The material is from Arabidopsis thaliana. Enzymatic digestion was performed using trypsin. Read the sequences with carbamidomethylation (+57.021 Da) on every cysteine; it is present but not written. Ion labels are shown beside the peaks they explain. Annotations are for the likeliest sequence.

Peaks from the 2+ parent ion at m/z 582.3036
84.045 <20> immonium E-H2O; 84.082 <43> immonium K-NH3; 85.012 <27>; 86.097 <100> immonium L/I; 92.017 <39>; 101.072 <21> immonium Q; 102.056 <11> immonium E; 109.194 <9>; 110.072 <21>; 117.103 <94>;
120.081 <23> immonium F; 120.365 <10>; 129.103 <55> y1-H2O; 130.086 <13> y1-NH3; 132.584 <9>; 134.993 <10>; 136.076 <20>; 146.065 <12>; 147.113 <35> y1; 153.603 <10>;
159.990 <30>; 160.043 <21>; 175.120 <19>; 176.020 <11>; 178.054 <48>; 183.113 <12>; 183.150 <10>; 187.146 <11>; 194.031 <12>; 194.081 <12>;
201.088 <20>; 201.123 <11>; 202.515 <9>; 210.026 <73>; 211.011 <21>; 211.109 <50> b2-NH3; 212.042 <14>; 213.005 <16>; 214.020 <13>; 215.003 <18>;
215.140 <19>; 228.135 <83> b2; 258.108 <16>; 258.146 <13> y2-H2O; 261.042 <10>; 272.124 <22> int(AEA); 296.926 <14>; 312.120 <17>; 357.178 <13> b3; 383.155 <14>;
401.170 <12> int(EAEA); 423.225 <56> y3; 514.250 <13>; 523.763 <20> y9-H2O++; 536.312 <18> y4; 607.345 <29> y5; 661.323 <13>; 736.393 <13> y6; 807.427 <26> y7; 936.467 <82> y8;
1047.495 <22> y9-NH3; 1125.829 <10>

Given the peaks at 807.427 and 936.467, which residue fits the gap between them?
A residue mass of 129.043, that of glutamate (E), matches the observed gap of 129.040.

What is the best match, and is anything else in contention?
VQEAEAIFEK
Reliability: confident, 99%

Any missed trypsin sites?
No missed sites.

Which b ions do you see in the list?
b2 and b3.